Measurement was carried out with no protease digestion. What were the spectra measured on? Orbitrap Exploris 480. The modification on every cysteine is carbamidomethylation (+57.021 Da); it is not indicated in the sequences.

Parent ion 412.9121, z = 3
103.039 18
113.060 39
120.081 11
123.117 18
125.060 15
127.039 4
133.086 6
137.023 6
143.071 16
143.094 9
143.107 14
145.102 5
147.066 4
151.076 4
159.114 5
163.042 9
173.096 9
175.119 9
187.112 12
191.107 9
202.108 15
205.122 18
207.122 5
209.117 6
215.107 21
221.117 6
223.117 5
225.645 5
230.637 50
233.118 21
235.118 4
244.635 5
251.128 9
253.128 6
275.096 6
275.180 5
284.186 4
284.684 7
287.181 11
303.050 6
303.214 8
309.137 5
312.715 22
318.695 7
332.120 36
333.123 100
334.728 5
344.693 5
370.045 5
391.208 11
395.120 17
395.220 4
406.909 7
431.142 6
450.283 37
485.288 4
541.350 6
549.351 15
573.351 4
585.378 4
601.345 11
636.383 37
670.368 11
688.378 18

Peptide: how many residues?
It contains 10 residues.

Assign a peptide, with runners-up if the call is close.
FRSPLSVFKR
Reliability: secure, 99%
Competing matches: -

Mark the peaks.
120.081 Imm-F
175.119 y1+
225.645 y3++
244.635 b4++
275.180 y4++
303.214 y2+
318.695 y5++
344.693 b6++
391.208 b3+
406.909 prec-H2O+++
450.283 y3+
549.351 y4+
573.351 a5+
601.345 b5+
636.383 y5+
670.368 b6-H2O+
688.378 b6+

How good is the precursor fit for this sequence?
The expected m/z is 412.9119, making the error +0.5 ppm.

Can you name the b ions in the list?
b3, b4, b5 and b6.

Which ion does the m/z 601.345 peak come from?
Peak m/z 601.345 -> b5+: the first 5 residues (FRSPL), charge 1+.

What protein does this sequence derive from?
Peptidyl-glycine alpha-amidating monooxygenase (PAM, P19021), residues 21 to 30.